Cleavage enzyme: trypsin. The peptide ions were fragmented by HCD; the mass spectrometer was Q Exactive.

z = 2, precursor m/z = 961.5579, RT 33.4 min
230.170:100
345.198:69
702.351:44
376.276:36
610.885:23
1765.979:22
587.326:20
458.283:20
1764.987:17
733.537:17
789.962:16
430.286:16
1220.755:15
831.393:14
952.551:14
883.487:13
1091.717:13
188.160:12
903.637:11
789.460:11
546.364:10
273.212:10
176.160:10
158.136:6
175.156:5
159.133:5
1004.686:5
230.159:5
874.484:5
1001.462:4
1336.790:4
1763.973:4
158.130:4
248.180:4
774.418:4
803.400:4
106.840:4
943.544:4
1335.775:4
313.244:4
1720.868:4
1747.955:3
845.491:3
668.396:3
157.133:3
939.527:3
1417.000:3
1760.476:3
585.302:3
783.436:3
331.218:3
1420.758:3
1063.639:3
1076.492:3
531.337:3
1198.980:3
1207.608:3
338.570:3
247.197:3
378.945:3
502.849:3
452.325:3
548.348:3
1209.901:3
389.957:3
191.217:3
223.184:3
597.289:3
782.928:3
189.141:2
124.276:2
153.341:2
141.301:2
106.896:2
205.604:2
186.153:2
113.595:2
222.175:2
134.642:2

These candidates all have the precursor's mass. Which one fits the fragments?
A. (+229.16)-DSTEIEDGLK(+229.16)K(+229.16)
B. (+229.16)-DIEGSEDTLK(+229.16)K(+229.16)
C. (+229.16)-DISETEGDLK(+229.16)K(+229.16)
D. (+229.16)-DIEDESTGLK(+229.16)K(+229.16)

Result: D, (+229.16)-DIEDESTGLK(+229.16)K(+229.16). How many b and y ions does each candidate match? 6 for A, 9 for B, 6 for C and 18 for D.

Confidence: high
Fragment matches:
376.28	y1
733.54	y2
903.64	y4
1004.69	y5
502.85	y5(2+)
1091.72	y6
546.36	y6(2+)
1220.76	y7
610.89	y7(2+)
1335.78	y8
668.40	y8(2+)
789.46	y10(2+)
345.20	b1
458.28	b2
587.33	b3
702.35	b4
831.39	b5
1076.49	b8
1001.46	b7-H2O
430.29	a2
803.40	a5
952.55	parent-H2O(2+)
230.17	intact tag
789.96	y10(2+)+i